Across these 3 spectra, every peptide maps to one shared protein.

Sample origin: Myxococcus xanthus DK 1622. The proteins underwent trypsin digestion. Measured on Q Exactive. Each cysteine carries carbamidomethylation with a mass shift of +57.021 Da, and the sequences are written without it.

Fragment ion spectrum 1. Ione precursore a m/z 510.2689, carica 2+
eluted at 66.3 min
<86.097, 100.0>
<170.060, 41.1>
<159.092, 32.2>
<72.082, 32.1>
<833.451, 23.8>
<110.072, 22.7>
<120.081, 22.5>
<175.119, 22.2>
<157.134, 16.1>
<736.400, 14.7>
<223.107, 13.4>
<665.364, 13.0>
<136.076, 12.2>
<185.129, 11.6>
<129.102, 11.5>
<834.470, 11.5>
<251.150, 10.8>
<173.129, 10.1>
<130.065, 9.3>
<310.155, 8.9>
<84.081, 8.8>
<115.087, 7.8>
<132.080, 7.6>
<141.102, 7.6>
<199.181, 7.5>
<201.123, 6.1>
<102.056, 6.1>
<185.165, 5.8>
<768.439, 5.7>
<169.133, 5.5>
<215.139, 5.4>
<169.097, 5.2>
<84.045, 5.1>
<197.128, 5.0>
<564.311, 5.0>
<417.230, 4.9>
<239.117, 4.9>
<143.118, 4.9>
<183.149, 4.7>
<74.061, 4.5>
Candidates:
1. WPATLFER (prob. 0.99)
Peak identities:
imm. T	74.061
imm. E-H2O	84.045
imm. L/I	86.097
imm. E	102.056
imm. F	120.081
PA-CO internal	141.102
imm. W	159.092
PA internal	169.097
y1	175.119
TL-H2O internal	197.128
TL internal	215.139
y7^2+	417.230
y4	564.311
y5	665.364
y6	736.400
y7	833.451

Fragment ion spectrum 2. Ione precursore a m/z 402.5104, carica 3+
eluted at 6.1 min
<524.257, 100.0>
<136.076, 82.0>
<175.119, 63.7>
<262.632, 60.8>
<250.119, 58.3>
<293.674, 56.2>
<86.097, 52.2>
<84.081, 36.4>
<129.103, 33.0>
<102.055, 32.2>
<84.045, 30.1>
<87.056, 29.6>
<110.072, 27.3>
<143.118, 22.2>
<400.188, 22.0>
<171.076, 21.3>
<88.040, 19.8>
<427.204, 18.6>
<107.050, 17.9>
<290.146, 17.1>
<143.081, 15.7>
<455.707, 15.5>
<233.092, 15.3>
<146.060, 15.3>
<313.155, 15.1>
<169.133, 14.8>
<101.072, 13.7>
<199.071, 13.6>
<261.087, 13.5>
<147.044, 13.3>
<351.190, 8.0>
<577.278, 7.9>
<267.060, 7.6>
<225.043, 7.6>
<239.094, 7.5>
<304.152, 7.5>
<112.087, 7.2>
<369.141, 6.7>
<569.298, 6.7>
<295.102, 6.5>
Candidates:
1. NYESSTPHDR (prob. 0.99)
Peak identities:
imm. E-H2O	84.045
a1	87.056
imm. D	88.040
imm. E	102.055
imm. H	110.072
imm. R-NH3	112.087
imm. Y	136.076
y1	175.119
a2	250.119
b2-NH3	261.087
y4^2+	262.632
y2	290.146
y5-H2O^2+	304.152
y5^2+	313.155
y7^2+	400.188
y3	427.204
y8-H2O^2+	455.707
y4	524.257

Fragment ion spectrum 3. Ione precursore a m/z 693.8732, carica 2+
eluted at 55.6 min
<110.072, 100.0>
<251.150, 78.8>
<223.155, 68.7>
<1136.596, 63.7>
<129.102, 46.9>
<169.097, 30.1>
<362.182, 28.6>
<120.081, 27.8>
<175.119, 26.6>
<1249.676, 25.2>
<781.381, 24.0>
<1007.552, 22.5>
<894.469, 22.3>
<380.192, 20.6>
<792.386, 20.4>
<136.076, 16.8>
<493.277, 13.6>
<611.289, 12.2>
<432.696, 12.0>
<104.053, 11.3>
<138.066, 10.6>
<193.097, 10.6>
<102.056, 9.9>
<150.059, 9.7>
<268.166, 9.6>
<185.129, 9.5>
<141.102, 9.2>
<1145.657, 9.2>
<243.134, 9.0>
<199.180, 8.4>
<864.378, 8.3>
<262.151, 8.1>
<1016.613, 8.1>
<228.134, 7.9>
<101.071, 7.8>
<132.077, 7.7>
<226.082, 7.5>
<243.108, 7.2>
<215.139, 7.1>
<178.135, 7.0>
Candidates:
1. HLEIIYEINSR (prob. 0.99)
Peak identities:
imm. E	102.056
imm. H	110.072
imm. Y	136.076
y1	175.119
LE-CO internal	215.139
a2	223.155
IN internal	228.134
LE internal	243.134
b2	251.150
y2	262.151
b3-H2O	362.182
b3	380.192
b4	493.277
y6	781.381
y7	894.469
y8	1007.552
y9	1136.596
y10	1249.676

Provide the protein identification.
Alpha-1,4 glucan phosphorylase (glgP, Q1D055).

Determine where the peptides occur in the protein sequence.
NYESSTPHDR (46-55), WPATLFER (388-395), HLEIIYEINSR (400-410).

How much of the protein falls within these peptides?
That is 29 of 834 residues, so 3%.